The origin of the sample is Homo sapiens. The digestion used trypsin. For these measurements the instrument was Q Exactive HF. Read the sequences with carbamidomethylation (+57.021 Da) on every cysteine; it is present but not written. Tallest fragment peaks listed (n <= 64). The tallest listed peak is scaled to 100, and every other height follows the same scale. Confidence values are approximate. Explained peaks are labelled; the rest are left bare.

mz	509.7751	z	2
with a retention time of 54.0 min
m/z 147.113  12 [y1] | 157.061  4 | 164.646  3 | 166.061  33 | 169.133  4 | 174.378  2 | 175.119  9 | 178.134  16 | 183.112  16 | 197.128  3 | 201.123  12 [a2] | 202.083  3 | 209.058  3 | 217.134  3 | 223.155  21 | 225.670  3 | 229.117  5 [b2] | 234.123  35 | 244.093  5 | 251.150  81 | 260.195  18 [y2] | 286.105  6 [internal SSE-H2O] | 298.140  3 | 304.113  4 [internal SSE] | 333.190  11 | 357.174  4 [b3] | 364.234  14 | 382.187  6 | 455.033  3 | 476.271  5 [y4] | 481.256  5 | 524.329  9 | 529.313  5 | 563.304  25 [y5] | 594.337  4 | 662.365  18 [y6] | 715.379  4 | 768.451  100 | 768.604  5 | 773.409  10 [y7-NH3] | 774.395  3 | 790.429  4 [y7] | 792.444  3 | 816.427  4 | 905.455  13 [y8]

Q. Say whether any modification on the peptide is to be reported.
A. No.

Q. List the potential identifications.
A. LDQVSSEIK
Confidence: 0.99

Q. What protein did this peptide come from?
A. Very-long-chain 3-oxoacyl-CoA reductase (HSD17B12, Q53GQ0), residues 87 to 95.

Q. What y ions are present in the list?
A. y1, y2, y4, y5, y6, y7 and y8.